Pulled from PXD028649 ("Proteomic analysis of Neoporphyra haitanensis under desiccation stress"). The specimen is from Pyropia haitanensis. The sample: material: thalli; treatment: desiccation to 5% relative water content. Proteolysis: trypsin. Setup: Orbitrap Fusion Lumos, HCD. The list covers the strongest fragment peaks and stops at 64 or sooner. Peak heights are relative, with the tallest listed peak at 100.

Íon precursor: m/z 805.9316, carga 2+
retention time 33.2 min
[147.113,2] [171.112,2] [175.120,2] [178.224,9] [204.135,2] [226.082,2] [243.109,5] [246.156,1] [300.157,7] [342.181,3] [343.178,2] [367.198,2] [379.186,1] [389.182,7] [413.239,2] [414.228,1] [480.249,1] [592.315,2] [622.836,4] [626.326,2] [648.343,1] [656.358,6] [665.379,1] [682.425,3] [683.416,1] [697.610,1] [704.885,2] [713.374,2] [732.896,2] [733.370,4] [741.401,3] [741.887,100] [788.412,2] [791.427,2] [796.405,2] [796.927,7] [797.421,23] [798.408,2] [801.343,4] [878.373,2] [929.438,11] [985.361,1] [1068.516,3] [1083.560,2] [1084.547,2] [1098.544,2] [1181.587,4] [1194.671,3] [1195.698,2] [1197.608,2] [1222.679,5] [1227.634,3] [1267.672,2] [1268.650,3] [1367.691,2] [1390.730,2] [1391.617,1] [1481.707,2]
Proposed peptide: LGEILRPLNSEYGK, carrying a sodium ion in place of a proton (+21.982 Da) at an undetermined site, 0.90
Protein match: Photosystem II reaction center protein H (psbH, Q1XDG1)
Fragment ions: parent-NH3++ 797.421 | y8 929.438 | b3 300.157 | parent-H2O++ 796.927 | y11++ 656.358 | b11++ 622.836 | y10-NH3 1181.587 | y9-NH3 1068.516 | b11-NH3 1227.634 | b6 682.425 | b4 413.239 | y1 147.113 | y2 204.135 | b2 171.112 | y3 367.198